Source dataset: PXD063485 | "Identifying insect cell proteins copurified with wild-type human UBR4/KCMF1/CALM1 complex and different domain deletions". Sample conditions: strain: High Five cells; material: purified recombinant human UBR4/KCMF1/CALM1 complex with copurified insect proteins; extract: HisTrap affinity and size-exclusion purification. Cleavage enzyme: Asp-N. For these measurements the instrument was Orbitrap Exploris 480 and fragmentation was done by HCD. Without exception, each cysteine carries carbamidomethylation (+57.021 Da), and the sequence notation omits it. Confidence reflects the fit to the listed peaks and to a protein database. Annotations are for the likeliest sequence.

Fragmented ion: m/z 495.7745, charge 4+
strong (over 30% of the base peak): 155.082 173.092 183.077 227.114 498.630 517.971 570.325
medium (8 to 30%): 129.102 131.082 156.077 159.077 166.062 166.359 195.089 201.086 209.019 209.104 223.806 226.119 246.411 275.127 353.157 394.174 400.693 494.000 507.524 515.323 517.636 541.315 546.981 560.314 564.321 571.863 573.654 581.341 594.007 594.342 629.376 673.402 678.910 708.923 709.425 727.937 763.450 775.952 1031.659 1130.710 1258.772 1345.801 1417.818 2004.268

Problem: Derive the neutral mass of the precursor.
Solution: From (m/z − 1.00728) × 4 we get 1979.069 Da.

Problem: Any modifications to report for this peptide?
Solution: Modifications to report: none.

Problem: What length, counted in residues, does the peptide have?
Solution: It contains 19 residues.

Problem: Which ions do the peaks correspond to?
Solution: 227.114 y2 +HA, 515.323 y9++, 571.863 y10++ +I, 629.376 y11++ +D, 678.910 y12++ +V, 498.630 y13+++ +H, 775.952 y14++ +G, 517.636 y14+++, 541.315 y15+++ +A, 570.325 y16+++ +S, 594.007 y17+++ +A, 201.086 b2 +EA, 209.104 y2-H2O, 183.077 b2-H2O, 173.092 a2, 131.082 internal-AS-CO, 159.077 internal-AS, 195.089 internal-GH, 275.127 internal-HH, 353.157 internal-SAGH, 517.971 y14+++ isotope, 594.342 y17+++ isotope

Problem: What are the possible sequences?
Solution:
* EAASAGHVDIVRLLIAHHA | 0.99

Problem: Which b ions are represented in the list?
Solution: b2.

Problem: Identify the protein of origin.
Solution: Ankyrin repeat domain-containing protein 17 isoform X1 (LOC113496677, A0A7E5VUF2), residues 269 to 287.

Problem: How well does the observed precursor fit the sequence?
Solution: Calculated m/z 495.7748 implies an error of -0.6 ppm.